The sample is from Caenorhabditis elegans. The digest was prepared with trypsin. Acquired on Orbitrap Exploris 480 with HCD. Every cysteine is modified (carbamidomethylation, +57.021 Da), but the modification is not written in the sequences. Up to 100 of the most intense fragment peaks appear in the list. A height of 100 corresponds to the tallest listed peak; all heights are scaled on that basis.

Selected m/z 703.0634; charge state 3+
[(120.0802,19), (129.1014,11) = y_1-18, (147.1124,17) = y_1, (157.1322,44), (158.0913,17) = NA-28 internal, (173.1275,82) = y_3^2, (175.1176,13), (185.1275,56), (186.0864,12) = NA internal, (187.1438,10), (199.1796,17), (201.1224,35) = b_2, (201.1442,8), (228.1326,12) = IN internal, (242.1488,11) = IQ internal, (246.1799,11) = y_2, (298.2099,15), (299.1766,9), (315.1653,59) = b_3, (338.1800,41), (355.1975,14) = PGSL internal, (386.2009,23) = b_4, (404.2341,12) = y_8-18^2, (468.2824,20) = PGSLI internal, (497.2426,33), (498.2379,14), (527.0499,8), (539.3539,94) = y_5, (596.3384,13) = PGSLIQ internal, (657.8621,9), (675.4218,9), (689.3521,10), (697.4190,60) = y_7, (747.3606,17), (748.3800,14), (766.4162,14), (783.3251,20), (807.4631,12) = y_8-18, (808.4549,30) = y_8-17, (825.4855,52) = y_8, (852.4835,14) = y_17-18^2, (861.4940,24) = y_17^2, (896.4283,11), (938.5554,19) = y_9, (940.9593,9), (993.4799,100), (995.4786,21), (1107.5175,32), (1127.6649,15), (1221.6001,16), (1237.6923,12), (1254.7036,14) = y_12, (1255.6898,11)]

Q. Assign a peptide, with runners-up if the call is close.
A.
1. SINAPGSLIQSTIQGTPPVVK: secure, 99%

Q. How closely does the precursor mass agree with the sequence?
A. Compared with the calculated m/z (703.0634), the error amounts to 0.0 ppm.